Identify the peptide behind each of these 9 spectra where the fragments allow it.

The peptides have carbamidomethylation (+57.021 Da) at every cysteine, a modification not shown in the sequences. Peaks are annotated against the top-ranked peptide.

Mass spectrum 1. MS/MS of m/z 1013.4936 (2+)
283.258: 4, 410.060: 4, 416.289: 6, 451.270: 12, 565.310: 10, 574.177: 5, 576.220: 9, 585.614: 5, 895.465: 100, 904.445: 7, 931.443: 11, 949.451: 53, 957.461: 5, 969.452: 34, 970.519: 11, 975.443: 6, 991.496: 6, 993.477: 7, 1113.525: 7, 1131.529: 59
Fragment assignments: 895.465 y7 | 1131.529 b10 | 949.451 y16-NH3^2 | 1113.525 b10-H2O
Peptide matches: {"[Gln->pyro-Glu]-QFPSVEAKNM[Oxidation]LLAFEM[Oxidation]R": 0.60, "anything else": 0.40}

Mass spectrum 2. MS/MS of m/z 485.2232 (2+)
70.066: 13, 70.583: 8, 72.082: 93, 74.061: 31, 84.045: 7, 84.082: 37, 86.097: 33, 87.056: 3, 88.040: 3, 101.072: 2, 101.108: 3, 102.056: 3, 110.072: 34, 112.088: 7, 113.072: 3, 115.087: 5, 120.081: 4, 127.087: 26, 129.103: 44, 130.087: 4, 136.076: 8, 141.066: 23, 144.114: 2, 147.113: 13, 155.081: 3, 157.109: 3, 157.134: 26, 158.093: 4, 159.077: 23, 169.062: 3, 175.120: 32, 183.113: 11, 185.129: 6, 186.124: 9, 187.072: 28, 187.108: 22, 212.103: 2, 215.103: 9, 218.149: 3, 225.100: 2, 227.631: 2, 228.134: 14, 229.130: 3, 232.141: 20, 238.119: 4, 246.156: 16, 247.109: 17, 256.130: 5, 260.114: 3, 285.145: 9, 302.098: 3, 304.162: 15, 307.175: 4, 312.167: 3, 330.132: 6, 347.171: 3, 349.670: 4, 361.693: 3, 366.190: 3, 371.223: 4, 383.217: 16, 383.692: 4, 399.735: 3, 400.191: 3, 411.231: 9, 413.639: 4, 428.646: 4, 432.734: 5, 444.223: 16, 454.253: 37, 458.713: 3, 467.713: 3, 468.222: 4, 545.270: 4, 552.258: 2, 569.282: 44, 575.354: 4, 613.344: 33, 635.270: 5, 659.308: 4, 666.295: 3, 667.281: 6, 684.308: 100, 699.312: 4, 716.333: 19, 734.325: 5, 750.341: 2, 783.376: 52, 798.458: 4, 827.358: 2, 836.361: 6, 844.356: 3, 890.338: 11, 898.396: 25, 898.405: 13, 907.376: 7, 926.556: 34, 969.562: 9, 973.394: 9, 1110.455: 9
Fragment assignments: 175.120 y1 +R | 246.156 y2 +A | 383.217 y3 +H | 454.253 y4 +A | 227.631 y4^2 | 569.282 y5 +D | 285.145 y5^2 | 684.308 y6 +D | 783.376 y7 +V | 898.405 y8 +D | 187.072 b2 +AD | 157.109 y1-H2O | 158.093 y1-NH3 | 229.130 y2-NH3 | 366.190 y3-NH3 | 552.258 y5-NH3 | 666.295 y6-H2O | 667.281 y6-NH3 | 169.062 b2-H2O | 159.077 a2 | 187.108 internal DV-CO | 215.103 internal DV | 302.098 internal DDA | 330.132 internal DVD | 72.082 imm V | 88.040 imm D | 110.072 imm H | 112.088 imm R-NH3
Peptide matches: {"ADVDDAHAR": 0.99}
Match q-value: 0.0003

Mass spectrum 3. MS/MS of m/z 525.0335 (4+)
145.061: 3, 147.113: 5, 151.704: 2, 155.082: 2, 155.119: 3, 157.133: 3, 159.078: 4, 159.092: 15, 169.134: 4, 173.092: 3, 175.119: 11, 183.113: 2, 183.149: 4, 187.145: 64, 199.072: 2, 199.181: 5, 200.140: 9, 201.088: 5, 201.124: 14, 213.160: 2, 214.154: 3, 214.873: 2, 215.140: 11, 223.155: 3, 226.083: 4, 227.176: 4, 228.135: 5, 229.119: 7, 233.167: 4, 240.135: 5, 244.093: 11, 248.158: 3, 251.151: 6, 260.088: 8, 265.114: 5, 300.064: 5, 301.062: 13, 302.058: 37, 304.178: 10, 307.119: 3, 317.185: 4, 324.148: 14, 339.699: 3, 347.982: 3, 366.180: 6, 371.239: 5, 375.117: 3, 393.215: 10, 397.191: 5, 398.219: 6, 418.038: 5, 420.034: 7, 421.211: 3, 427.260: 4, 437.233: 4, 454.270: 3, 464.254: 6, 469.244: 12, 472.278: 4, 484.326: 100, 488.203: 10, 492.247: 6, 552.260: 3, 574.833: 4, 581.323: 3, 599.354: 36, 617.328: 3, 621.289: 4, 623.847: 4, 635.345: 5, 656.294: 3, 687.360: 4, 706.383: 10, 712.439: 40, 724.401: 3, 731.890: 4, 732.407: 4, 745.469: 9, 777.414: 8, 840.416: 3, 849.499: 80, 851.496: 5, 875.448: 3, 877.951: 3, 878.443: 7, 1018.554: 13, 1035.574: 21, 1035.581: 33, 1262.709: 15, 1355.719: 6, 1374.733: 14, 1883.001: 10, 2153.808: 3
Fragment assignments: 484.326 y4 | 599.354 y5 +D | 712.439 y6 +I | 849.499 y7 +H | 1035.574 y8 +W | 574.833 y9^2 +I | 1262.709 y10 +N | 731.890 y12^2 +AE | 877.951 y14^2 +EY | 1883.001 y15 +K | 215.140 b2 +TI | 472.278 b4 +KE | 635.345 b5 +Y | 706.383 b6 +A | 1018.554 y8-NH3 | 1374.733 y11-NH3 | 454.270 b4-H2O | 617.328 b5-H2O | 187.145 a2 | 173.092 internal AE-CO | 200.140 internal NI-CO | 201.088 internal AE | 201.124 internal ID-CO | 223.155 internal HI-CO | 226.083 internal EN-H2O | 228.135 internal NI | 229.119 internal ID | 244.093 internal EN | 251.151 internal HI | 324.148 internal WH | 366.180 internal HID | 421.211 internal KEY | 437.233 internal IWH | 492.247 internal KEYA | 552.260 internal WHID | 159.092 imm W
Peptide matches: {"TIKEYAENIWHIDPVRL": 0.99}
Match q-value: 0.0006

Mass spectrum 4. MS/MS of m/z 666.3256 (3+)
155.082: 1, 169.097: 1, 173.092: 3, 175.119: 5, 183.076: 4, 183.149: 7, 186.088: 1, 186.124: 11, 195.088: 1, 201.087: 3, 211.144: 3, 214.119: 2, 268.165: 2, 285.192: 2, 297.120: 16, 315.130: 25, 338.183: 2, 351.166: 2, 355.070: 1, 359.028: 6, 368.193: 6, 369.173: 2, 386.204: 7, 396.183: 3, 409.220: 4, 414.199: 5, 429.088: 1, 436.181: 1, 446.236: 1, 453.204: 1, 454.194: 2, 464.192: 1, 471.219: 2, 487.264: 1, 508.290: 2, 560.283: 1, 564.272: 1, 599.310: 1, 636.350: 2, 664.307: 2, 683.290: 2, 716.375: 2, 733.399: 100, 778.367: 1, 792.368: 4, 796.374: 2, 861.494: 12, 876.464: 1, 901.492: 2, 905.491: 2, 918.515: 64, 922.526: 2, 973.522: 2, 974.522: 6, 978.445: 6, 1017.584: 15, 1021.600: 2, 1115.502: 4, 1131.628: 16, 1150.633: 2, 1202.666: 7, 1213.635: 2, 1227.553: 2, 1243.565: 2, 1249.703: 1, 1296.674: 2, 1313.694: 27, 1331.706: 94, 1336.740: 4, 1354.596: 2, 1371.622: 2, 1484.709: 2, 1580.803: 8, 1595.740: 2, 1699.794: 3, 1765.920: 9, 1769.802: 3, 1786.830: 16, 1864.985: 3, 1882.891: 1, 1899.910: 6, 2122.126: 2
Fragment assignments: 175.119 y1 +R | 464.192 y3 +CE | 664.307 y5 +TV | 792.368 y6 +Q | 978.445 y7 +W | 1115.502 y8 +H | 1243.565 y9 +Q | 1371.622 y10 +Q | 1484.709 y11 +L | 1699.794 y13 +SQ | 1786.830 y14 +S | 1899.910 y15 +L | 211.144 b2 +PL | 1354.596 y10-NH3 | 1595.740 y12-NH3 | 1769.802 y14-NH3 | 1882.891 y15-NH3 | 183.149 a2
Peptide matches: {"PLSSQLQQHWQTVCER": 0.90}
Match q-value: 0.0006

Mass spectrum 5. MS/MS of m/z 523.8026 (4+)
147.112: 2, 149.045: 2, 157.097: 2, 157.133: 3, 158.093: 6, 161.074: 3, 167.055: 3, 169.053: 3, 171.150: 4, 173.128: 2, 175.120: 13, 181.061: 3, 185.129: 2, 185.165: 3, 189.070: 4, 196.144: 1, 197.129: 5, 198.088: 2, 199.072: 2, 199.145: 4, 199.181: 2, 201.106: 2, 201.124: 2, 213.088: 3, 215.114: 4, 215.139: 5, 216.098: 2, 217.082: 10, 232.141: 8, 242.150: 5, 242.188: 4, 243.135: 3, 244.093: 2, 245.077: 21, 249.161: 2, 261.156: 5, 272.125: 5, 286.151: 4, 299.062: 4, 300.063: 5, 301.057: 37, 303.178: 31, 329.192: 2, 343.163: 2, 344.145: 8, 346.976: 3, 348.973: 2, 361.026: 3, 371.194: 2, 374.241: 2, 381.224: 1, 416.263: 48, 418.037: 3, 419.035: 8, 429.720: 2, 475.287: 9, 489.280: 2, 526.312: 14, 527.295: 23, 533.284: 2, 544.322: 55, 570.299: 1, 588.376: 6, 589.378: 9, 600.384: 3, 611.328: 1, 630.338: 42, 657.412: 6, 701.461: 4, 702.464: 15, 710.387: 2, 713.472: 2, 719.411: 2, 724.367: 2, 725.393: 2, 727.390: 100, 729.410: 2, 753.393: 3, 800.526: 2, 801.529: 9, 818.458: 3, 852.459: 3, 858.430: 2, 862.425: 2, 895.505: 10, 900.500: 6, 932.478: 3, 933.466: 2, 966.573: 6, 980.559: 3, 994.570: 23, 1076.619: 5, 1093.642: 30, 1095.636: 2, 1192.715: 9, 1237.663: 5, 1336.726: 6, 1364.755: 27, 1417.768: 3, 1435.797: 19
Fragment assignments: 175.120 y1 +R | 232.141 y2 +G | 303.178 y3 +A | 416.263 y4 +L | 544.322 y5 +Q | 657.412 y6 +L | 900.500 y9 +GDA | 242.188 b2 +LK | 895.505 b8 | 994.570 b9 +V | 1093.642 b10 +V | 1192.715 b11 +V | 1364.755 b13 +GD | 1435.797 b14 +A | 158.093 y1-NH3 | 215.114 y2-NH3 | 286.151 y3-NH3 | 527.295 y5-NH3 | 489.280 b9-NH3^2 | 1076.619 b10-NH3 | 966.573 a9 | 157.097 internal VG | 157.133 internal AL-CO | 171.150 internal VV-CO | 185.129 internal AL | 199.145 internal VV | 213.088 internal PD | 242.150 internal LQ | 244.093 internal GDA | 272.125 internal VGD | 343.163 internal VGDA | 371.194 internal VVGD
Peptide matches: {"LKKPDANQVVVGDALQLAGR": 0.99}
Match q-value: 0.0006

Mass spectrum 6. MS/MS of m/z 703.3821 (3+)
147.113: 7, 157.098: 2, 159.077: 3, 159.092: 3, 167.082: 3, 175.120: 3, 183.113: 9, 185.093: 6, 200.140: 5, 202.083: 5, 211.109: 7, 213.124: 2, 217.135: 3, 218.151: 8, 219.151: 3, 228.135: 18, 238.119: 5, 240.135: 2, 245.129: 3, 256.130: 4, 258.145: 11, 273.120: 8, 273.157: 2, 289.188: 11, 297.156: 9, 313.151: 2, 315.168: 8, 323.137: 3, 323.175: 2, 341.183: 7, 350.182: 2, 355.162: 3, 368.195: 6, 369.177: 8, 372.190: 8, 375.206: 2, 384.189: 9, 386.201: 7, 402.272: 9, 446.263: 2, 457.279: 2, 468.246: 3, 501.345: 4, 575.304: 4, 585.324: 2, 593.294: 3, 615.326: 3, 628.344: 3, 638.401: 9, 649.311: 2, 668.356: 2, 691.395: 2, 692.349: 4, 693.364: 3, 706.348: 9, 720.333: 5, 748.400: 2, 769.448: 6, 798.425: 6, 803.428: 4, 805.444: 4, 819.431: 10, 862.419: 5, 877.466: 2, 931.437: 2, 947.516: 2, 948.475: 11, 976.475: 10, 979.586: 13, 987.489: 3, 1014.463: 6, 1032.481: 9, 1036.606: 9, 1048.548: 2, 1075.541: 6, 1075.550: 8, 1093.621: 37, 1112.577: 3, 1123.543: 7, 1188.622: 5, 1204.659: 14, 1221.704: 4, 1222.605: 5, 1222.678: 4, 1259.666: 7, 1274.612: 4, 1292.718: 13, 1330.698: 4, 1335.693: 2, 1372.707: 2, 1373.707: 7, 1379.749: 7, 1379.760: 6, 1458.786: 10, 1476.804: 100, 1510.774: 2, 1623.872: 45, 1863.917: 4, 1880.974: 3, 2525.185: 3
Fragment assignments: 147.113 y1 +K | 218.151 y2 +A | 289.188 y3 +A | 402.272 y4 +I | 501.345 y5 +V | 638.401 y6 +H | 769.448 y7 +M | 979.586 y9 +PL | 1036.606 y10 +G | 1093.621 y11 +G | 1292.718 y13 +AQ | 1379.749 y14 +S | 1476.804 y15 +P | 1623.872 y16 +F | 228.135 b2 +LN | 315.168 b3 +S | 386.201 b4 +A | 1204.659 y12-NH3 | 1458.786 y15-H2O | 803.428 y16-H2O^2 | 211.109 b2-NH3 | 297.156 b3-H2O | 368.195 b4-H2O | 369.177 b4-NH3 | 468.246 b5-NH3 | 200.140 a2 | 157.098 internal PS-CO | 159.077 internal SA | 167.082 internal PS-H2O | 185.093 internal PS | 202.083 internal NS | 217.135 internal FP-CO | 238.119 internal PSA-H2O | 240.135 internal SAV-H2O | 245.129 internal FP | 256.130 internal PSA | 258.145 internal SAV | 273.120 internal NSA | 372.190 internal NSAV | 384.189 internal PSAQ | 691.395 internal PLMHVI
Peptide matches: {"LNSAVFPSAQGGPLMHVIAAK": 0.99}
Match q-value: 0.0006

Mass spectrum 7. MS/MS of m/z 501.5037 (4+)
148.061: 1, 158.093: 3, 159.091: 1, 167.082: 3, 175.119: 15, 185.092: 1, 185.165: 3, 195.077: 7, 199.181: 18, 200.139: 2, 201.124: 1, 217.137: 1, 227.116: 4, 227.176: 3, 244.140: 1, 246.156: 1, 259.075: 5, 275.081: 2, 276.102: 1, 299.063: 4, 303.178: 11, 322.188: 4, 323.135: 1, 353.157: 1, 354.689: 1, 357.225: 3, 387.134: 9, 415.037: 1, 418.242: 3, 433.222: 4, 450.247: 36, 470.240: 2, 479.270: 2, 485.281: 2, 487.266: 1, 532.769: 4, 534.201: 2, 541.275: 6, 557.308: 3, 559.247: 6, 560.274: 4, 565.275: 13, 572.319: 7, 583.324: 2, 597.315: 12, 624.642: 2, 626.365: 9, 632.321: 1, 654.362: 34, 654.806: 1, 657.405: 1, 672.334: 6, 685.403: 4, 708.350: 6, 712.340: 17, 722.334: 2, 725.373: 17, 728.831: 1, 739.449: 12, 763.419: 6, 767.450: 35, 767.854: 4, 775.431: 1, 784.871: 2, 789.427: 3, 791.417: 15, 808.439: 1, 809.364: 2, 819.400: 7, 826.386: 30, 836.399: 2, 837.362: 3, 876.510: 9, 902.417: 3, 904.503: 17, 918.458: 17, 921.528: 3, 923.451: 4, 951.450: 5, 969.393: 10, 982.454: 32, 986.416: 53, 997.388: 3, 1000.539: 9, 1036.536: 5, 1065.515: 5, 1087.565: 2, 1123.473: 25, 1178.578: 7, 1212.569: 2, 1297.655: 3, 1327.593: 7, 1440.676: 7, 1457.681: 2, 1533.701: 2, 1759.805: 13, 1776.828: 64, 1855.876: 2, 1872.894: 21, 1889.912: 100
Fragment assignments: 175.119 y1 +R | 322.188 y2 +F | 450.247 y3 +Q | 565.275 y4 +D | 712.340 y5 +F | 826.386 y6 +N | 986.416 y7 +C | 1123.473 y8 +H | 1533.701 y12 | 1776.828 y14 +SR | 1889.912 y15 +L | 227.176 b2 +IL | 767.450 b7 | 158.093 y1-NH3 | 433.222 y3-NH3 | 809.364 y6-NH3 | 969.393 y7-NH3 | 836.399 y13-H2O^2 | 1759.805 y14-NH3 | 1872.894 y15-NH3 | 199.181 a2 | 739.449 a7 | 201.124 internal LS | 244.140 internal SR | 275.081 internal CN | 357.225 internal LSR | 470.240 internal SRPE
Peptide matches: {"ILSRPEALHCNFDQFR": 0.99}
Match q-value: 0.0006

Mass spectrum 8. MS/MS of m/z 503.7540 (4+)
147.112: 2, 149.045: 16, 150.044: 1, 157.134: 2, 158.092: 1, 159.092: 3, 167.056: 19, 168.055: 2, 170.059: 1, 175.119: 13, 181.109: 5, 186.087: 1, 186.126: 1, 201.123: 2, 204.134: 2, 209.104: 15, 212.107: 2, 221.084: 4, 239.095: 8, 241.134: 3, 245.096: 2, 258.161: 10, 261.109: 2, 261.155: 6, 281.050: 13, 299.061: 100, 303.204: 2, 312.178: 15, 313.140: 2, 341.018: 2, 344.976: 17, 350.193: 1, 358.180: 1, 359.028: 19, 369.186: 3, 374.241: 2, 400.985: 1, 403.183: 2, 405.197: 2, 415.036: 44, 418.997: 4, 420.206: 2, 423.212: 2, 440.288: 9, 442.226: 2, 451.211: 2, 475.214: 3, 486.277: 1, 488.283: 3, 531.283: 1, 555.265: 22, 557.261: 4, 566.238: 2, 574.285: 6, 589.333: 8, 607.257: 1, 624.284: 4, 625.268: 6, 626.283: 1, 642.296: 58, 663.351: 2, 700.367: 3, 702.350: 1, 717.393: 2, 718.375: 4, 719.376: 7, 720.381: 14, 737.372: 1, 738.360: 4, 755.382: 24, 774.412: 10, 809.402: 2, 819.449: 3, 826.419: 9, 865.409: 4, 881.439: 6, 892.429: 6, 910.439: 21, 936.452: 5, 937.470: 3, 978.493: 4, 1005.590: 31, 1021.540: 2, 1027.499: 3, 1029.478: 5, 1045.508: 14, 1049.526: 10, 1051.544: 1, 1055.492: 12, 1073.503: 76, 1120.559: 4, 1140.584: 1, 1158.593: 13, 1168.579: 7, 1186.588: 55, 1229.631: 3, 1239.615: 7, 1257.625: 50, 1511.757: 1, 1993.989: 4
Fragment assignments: 175.119 y1 +R | 312.178 y2 +H | 555.265 y4 +NE | 642.296 y5 +S | 755.382 y6 +L | 826.419 y7 +A | 209.104 b2 +HA | 405.197 b7^2 | 910.439 b8 +T | 1073.503 b9 +Y | 1186.588 b10 +L | 1257.625 b11 +A | 158.092 y1-NH3 | 423.212 y3-H2O | 212.107 y3-H2O^2 | 624.284 y5-H2O | 625.268 y5-NH3 | 313.140 y5-NH3^2 | 737.372 y6-H2O | 738.360 y6-NH3 | 369.186 y6-H2O^2 | 892.429 b8-H2O | 1055.492 b9-H2O | 1168.579 b10-H2O | 1239.615 b11-H2O | 181.109 a2 | 1045.508 a9 | 1158.593 a10 | 1229.631 a11 | 201.123 internal TV
Peptide matches: {"HATVDRETYLALSNEHR": 0.99}
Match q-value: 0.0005

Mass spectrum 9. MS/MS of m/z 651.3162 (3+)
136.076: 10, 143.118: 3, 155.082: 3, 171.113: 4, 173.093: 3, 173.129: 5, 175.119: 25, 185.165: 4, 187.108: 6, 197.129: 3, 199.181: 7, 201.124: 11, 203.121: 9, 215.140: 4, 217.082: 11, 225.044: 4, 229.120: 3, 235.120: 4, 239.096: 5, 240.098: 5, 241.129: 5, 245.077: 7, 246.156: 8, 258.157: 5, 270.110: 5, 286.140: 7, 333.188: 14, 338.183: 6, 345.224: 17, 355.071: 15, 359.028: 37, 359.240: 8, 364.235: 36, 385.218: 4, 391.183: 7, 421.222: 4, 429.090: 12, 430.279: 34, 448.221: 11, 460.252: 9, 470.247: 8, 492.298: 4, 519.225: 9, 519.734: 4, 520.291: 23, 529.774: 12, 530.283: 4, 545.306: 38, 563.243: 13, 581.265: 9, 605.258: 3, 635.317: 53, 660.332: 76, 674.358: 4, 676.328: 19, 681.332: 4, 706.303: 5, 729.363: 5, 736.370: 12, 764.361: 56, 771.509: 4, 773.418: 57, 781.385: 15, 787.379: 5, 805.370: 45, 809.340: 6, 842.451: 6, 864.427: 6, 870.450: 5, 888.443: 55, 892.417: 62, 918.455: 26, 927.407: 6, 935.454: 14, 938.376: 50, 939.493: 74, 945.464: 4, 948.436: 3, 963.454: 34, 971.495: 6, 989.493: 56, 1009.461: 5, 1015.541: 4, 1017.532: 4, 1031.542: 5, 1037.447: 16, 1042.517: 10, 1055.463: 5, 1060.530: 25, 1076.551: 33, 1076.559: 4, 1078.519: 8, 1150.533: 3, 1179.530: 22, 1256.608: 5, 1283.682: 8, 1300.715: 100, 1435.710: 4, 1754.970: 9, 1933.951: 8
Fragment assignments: 175.119 y1 +R | 246.156 y2 +A | 359.240 y3 +L | 430.279 y4 +A | 545.306 y5 +D | 660.332 y6 +D | 773.418 y7 +L | 888.443 y8 +D | 989.493 y9 +T | 1060.530 y10 +A | 258.157 b2 +TR | 421.222 b3 +Y | 520.291 b4 +V | 635.317 b5 +D | 764.361 b6 +E | 892.417 b7 +Q | 963.454 b8 +A | 1179.530 b10 +TD | 1042.517 y10-H2O | 241.129 b2-NH3 | 581.265 b10-H2O^2 | 736.370 a6 | 864.427 a7 | 155.082 internal AT-H2O | 173.093 internal AT | 201.124 internal DL-CO | 217.082 internal TD | 229.120 internal DL | 245.077 internal DE | 136.076 imm Y
Peptide matches: {"TRYVDEQATDLDDALAR": 0.99}
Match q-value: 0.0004

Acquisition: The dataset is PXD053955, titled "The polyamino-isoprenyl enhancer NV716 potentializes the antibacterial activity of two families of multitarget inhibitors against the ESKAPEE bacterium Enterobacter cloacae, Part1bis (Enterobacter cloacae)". The material is from Enterobacter cloacae. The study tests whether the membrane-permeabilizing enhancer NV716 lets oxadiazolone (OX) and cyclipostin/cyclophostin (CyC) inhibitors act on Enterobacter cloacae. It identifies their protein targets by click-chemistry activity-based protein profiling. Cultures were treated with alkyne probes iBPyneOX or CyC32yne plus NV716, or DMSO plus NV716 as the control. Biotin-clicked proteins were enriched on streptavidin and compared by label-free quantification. Digestion: trypsin. Spectra were acquired on Q Exactive Plus. Processing: isotope clusters collapsed and converted to charge 1; other peaks left as measured.